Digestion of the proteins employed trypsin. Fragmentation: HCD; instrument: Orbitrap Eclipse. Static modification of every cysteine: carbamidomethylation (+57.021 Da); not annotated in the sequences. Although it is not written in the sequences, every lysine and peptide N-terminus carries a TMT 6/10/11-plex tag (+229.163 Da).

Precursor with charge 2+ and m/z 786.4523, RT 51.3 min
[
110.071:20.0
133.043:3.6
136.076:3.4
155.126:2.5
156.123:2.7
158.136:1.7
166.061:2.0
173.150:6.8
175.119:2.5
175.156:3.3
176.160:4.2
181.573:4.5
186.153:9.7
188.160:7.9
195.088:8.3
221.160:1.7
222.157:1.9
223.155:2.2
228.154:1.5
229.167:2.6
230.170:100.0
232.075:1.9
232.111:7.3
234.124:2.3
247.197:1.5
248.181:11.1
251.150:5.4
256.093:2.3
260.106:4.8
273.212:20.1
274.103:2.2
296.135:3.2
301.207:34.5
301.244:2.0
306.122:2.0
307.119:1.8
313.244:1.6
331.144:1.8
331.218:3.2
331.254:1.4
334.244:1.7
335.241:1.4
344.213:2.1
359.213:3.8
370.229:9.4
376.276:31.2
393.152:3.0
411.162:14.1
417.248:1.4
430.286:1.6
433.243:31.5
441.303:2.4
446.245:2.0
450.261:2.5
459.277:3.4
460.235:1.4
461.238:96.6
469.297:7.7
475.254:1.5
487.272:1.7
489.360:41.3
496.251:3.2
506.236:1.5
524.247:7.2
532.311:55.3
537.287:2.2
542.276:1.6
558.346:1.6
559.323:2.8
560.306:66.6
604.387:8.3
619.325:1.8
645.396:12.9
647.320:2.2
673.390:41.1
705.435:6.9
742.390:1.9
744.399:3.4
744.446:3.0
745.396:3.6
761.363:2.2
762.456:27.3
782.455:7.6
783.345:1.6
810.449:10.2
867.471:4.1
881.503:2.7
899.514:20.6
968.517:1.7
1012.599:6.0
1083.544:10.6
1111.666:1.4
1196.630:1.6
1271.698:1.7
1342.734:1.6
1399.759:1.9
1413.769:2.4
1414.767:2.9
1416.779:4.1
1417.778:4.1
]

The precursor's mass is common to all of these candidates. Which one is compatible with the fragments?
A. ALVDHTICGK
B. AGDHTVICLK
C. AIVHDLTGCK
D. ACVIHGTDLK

Candidate D.

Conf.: confident, 99%
Matched peaks: 110.071 = imm(H); 133.043 = imm(C(cam)); 195.088 = internal HG; 223.155 = internal IH-CO; 230.170 = intact tag; 232.111 = internal CV-CO; 251.150 = internal IH; 256.093 = internal GTD-H2O; 260.106 = internal CV; 273.212 = a1; 274.103 = internal GTD; 296.135 = internal HGT; 301.207 = b1; 376.276 = y1; 411.162 = internal HGTD; 433.243 = a2; 450.261 = y6++; 461.238 = b2; 489.360 = y2; 532.311 = a3; 542.276 = b8++; 560.306 = b3; 604.387 = y3; 645.396 = a4; 673.390 = b4; 705.435 = y4; 744.446 = y5-H2O; 762.456 = y5; 782.455 = a5; 810.449 = b5; 867.471 = b6; 881.503 = y6-H2O; 899.514 = y6; 968.517 = b7; 1012.599 = y7; 1083.544 = b8; 1111.666 = y8; 1196.630 = b9; 1271.698 = y9